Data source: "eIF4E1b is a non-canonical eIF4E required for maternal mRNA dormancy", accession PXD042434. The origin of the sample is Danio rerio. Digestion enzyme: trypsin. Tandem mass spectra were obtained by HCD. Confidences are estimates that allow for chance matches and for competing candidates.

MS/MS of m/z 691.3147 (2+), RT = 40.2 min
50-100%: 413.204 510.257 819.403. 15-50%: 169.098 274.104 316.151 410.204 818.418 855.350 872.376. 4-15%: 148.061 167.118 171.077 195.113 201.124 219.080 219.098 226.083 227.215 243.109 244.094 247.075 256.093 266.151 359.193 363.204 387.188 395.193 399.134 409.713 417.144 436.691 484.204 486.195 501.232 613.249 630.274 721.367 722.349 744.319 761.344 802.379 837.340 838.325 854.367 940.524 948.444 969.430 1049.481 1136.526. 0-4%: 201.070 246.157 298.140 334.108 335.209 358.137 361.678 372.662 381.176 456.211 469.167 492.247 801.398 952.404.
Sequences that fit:
  ASDLNENQPPPAE | firm, 99%
Formula: C57H88N16O24 | Error: -0.6 ppm | Explained intensity: 64% | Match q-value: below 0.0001 | Measured neutral mass: 1380.615 Da | Residues whose order the peaks leave open: A1-D3
Annotated peaks: 148.061 -> y(1), 167.118 -> internal PP-28, 169.098 -> internal PA, 195.113 -> internal PP, 219.098 -> y(2), 226.083 -> internal NE-18, 243.109 -> internal NQ, 244.094 -> internal NE, 256.093 -> b(3)-18, 266.151 -> internal PPA, 274.104 -> b(3), 298.140 -> y(3)-18, 316.151 -> y(3), 358.137 -> internal NEN, 359.193 -> a(4), 363.204 -> internal PPPA, 387.188 -> b(4), 395.193 -> y(4)-18, 413.204 -> y(4), 484.204 -> b(5)-17, 486.195 -> internal NENQ, 492.247 -> y(5)-18, 501.232 -> b(5), 510.257 -> y(5), 613.249 -> b(6)-17, 630.274 -> b(6), 744.319 -> b(7), 854.367 -> b(8)-18, 855.350 -> b(8)-17, 872.376 -> b(8), 952.404 -> b(9)-17, 969.430 -> b(9)